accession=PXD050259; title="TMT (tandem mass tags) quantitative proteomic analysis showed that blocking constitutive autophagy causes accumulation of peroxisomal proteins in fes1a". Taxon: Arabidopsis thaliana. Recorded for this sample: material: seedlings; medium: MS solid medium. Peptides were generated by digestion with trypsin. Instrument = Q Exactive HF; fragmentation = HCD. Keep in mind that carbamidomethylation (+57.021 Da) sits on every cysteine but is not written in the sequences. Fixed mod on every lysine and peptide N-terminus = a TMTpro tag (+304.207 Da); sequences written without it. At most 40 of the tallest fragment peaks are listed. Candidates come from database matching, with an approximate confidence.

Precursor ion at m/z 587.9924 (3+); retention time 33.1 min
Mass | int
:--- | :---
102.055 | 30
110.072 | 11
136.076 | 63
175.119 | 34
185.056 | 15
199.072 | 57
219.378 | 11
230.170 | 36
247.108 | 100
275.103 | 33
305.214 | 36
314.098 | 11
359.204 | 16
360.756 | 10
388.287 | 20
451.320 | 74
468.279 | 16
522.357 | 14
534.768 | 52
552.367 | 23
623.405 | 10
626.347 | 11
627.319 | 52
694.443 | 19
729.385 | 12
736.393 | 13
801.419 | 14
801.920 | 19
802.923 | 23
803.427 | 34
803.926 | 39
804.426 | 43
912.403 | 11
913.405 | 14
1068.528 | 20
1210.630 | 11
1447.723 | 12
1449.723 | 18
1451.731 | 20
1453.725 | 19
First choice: YREAEDAATK
Confidence: 0.99
Lower-ranked matches: none close
PTMs: only the fixed ones
Calculated monoisotopic mass: 1760.9554 Da
Mass error: -0.0 ppm
Cleavages seen: 5 of 9
Order not shown by the fragments: R2-D6
Peak assignments: 451.320 -> y1, 136.076 -> immonium Y, 534.768 -> b6^2+, 305.214 -> cleaved tag, 102.055 -> immonium E, 552.367 -> y2, 1068.528 -> b6, 694.443 -> y4, 468.279 -> b1, 736.393 -> b3-NH3, 623.405 -> y3